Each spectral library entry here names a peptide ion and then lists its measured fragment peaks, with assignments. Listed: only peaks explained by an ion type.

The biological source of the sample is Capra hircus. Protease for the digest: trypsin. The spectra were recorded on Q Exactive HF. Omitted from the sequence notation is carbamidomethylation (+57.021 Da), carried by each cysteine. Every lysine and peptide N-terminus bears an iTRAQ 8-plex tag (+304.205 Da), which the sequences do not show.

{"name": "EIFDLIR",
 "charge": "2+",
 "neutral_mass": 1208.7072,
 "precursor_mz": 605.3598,
 "peaks": [[112.087, 11, "imm(R-NH3)"], [158.093, 15, "y(1)-NH3"], [175.119, 100, "y(1)"], [199.181, 12, "int LI-CO"], [227.175, 6, "int LI"], [229.119, 6, "int DL"], [263.103, 15, "int FD"], [271.176, 22, "y(2)-NH3"], [288.202, 11, "y(2)"], [305.210, 4, "whole tag"], [376.186, 22, "int IFD"], [384.262, 8, "y(3)-NH3"], [401.288, 96, "y(3)"], [406.256, 7, "a(1)"], [434.251, 66, "b(1)"], [489.271, 4, "int IFDL"], [499.288, 6, "y(4)-NH3"], [516.313, 14, "y(4)"], [519.338, 7, "a(2)"], [547.336, 27, "b(2)"], [663.385, 23, "y(5)"], [666.411, 3, "a(3)"], [694.406, 9, "b(3)"], [776.465, 34, "y(6)"], [809.430, 76, "b(4)"], [894.519, 5, "a(5)"], [922.515, 10, "b(5)"]]}
Match probability: 99%

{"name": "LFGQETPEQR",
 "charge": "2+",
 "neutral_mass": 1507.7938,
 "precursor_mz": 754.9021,
 "peaks": [[101.071, 14, "imm(Q)"], [112.087, 16, "imm(R-NH3)"], [158.093, 19, "y(1)-NH3"], [175.119, 100, "y(1)"], [286.152, 17, "y(2)-NH3"], [303.177, 77, "y(2)"], [305.209, 32, "whole tag"], [355.163, 19, "int PEQ"], [390.298, 22, "a(1)"], [418.293, 89, "b(1)"], [512.247, 47, "y(4)-NH3"], [529.272, 43, "y(4)"], [565.361, 21, "b(2)"], [630.318, 40, "y(5)"], [750.436, 13, "b(4)"], [944.443, 55, "y(8)"], [1091.513, 90, "y(9)"]]}
Match probability: 99%

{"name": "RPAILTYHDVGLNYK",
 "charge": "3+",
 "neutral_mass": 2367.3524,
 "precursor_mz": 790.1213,
 "peaks": [[110.071, 100, "imm(H)"], [136.076, 41, "imm(Y)"], [253.093, 32, "int HD"], [301.130, 9, "int YH"], [305.209, 6, "whole tag"], [416.157, 11, "int YHD"], [419.290, 6, "b(5)-H2O^2"], [428.288, 14, "b(5)^2"], [451.312, 20, "y(1)"], [461.310, 17, "b(1)"], [469.805, 24, "b(6)-H2O^2"], [478.811, 24, "b(6)^2"], [551.339, 12, "b(7)-H2O^2"], [560.346, 10, "b(7)^2"], [612.374, 4, "b(3)-NH3"], [614.376, 10, "y(2)"], [628.875, 5, "b(8)^2"], [629.392, 7, "b(3)"], [677.384, 5, "b(9)-H2O^2"], [677.875, 7, "b(9)-NH3^2"], [686.386, 67, "b(9)^2"], [714.490, 9, "a(4)"], [725.459, 6, "b(4)-NH3"], [728.420, 11, "y(3)"], [735.921, 7, "b(10)^2"], [742.488, 11, "b(4)"], [764.431, 7, "b(11)^2"], [827.572, 7, "a(5)"], [841.500, 4, "y(4)"], [855.573, 11, "b(5)"], [898.520, 12, "y(5)"], [928.625, 11, "a(6)"], [938.605, 19, "b(6)-H2O"], [956.617, 18, "b(6)"], [997.594, 5, "y(6)"], [1091.682, 52, "a(7)"], [1112.616, 7, "y(7)"], [1119.677, 33, "b(7)"], [1371.767, 6, "b(9)"]]}
Match probability: 99%

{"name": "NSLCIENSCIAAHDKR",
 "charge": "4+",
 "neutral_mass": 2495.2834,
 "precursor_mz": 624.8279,
 "peaks": [[102.055, 18, "imm(E)"], [110.071, 25, "imm(H)"], [133.043, 100, "imm(C(cam))"], [175.119, 21, "y(1)"], [202.082, 6, "int NS"], [246.127, 47, "int LC-CO"], [248.070, 9, "int SC"], [253.094, 7, "int HD"], [274.122, 15, "int LC"], [304.212, 21, "y(2)^2"], [305.209, 11, "whole tag"], [419.251, 58, "b(1)"], [430.254, 7, "y(4)^2"], [465.773, 12, "y(5)^2"], [478.290, 20, "a(2)"], [488.273, 42, "b(2)-H2O"], [501.291, 23, "y(6)^2"], [506.283, 99, "b(2)"], [557.834, 15, "y(7)^2"], [590.383, 8, "y(2)-NH3"], [591.374, 17, "a(3)"], [601.357, 25, "b(3)-H2O"], [607.415, 58, "y(2)"], [619.367, 60, "b(3)"], [637.847, 14, "y(8)^2"], [681.361, 14, "y(9)^2"], [722.450, 10, "y(3)"], [729.878, 7, "y(10)-NH3^2"], [738.386, 16, "y(10)^2"], [751.404, 18, "a(4)"], [779.398, 55, "b(4)"], [794.396, 9, "y(11)-NH3^2"], [802.909, 13, "y(11)^2"], [859.496, 21, "y(4)"], [892.480, 11, "b(5)"], [930.541, 18, "y(5)"], [1001.575, 28, "y(6)"], [1021.525, 6, "b(6)"], [1114.665, 7, "y(7)"]]}
Match probability: 99%

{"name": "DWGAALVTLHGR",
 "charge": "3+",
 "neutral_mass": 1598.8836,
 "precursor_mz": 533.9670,
 "peaks": [[110.071, 51, "imm(H)"], [157.134, 15, "int AL-CO"], [158.093, 6, "y(1)-NH3"], [159.091, 20, "imm(W)"], [175.120, 26, "y(1)"], [185.104, 12, "y(3)^2"], [185.129, 9, "int AL"], [195.088, 12, "int HG"], [201.123, 6, "int VT"], [232.140, 23, "y(2)"], [251.152, 14, "int LH"], [305.211, 7, "whole tag"], [352.169, 24, "y(3)-NH3"], [369.199, 30, "y(3)"], [420.236, 66, "b(1)"], [482.285, 32, "y(4)"], [566.308, 6, "y(5)-NH3"], [578.314, 7, "a(2)"], [583.331, 91, "y(5)"], [606.312, 14, "b(2)"], [663.337, 100, "b(3)"], [665.378, 9, "y(6)-NH3"], [682.398, 59, "y(6)"], [734.374, 81, "b(4)"], [777.422, 13, "a(5)"], [795.488, 18, "y(7)"], [805.410, 63, "b(5)"], [866.516, 17, "y(8)"], [918.500, 10, "b(6)"]]}
Match probability: 99%

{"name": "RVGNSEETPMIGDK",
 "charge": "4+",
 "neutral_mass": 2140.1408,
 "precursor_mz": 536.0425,
 "peaks": [[102.055, 21, "imm(E)"], [409.743, 19, "b(5)^2"], [434.254, 19, "y(5)^2"], [451.316, 80, "y(1)"], [474.261, 46, "b(6)^2"], [524.788, 17, "y(7)-NH3^2"], [538.783, 100, "b(7)^2"], [566.337, 13, "y(2)"], [580.299, 90, "b(8)-H2O^2"], [589.307, 80, "b(8)^2"], [623.362, 40, "y(3)"], [850.460, 14, "y(5)-NH3"], [947.524, 12, "b(6)"], [1076.575, 15, "b(7)"]]}
Match probability: 99%